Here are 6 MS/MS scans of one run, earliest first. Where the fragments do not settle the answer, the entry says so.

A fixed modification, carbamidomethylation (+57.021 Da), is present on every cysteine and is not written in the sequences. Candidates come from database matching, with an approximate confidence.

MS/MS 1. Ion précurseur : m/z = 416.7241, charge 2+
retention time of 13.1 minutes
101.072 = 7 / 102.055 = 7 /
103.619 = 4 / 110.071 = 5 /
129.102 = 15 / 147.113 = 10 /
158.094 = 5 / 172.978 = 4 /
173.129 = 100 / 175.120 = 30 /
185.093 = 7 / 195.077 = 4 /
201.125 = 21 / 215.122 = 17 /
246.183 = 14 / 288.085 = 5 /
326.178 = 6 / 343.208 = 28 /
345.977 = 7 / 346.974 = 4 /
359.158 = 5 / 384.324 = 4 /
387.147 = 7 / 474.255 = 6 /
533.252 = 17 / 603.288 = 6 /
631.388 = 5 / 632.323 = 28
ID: not identified

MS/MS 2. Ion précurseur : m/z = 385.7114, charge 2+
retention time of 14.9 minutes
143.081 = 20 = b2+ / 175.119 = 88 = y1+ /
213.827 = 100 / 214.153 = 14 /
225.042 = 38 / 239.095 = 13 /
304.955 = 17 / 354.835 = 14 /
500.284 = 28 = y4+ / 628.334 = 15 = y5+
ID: AAQLPDR - likely

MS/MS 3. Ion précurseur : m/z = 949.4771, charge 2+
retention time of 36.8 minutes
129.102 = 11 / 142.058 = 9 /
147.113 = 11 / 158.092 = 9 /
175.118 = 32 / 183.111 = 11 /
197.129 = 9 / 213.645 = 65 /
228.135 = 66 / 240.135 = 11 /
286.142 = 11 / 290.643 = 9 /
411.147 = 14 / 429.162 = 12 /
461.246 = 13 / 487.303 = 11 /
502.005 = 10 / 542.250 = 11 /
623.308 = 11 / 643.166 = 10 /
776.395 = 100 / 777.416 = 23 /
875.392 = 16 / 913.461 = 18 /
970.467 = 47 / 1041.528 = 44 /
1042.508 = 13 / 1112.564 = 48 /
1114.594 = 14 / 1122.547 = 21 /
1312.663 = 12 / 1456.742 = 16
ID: unknown

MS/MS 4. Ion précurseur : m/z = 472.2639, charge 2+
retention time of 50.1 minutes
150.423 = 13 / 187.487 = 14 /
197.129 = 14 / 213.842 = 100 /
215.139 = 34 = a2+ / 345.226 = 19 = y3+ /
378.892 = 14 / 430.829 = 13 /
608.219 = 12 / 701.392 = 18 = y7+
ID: EIGIGEGLR - toss-up

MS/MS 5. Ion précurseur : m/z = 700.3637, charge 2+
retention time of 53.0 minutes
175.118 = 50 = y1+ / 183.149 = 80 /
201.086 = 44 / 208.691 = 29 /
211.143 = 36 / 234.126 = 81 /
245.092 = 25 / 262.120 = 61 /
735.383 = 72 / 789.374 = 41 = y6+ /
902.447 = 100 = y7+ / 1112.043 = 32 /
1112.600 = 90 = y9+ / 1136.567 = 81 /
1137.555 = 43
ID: WTPILEQEEVR - very likely
Elemental formula: C63H98N16O20 | Backbone bonds with an ion: 4 of 10 | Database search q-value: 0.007

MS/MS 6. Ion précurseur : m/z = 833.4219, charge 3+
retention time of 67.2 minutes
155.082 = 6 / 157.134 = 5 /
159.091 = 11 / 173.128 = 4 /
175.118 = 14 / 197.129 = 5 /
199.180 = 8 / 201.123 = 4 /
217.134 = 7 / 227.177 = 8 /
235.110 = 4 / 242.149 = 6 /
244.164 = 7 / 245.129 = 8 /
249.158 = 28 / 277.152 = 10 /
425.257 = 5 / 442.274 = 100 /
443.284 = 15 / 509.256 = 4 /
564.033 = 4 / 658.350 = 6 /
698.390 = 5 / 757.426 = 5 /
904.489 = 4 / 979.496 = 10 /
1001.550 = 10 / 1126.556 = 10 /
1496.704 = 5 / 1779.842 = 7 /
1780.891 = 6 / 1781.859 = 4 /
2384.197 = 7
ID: no peptide assigned

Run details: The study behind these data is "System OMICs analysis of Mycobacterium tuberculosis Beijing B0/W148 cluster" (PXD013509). Species sampled: Mycobacterium tuberculosis. Proteogenomic and multi-omics characterisation of Mycobacterium tuberculosis strain RUS_B0, a representative of the Beijing B0/W148 cluster, compared with reference strain H37Rv. Label-free proteomics of cultured cells was combined with genome and RNA-seq data to find expression differences, correct gene start sites and identify new genes; the H37Rv proteome came from a separate dataset. Cells grown statically in Middlebrook 7H9 with OADC, bead-beating lysis, SDS/DTT, 1D SDS-PAGE, in-gel trypsin digestion (fractionated or total load), C18 cleanup; nano-LC C18 with Q Exactive HF, data-dependent top-25 HCD. Experimental condition: material: cells; medium: Middlebrook 7H9 with OADC; extract: whole-cell lysate, in-gel trypsin digest. Proteolysis was carried out with trypsin.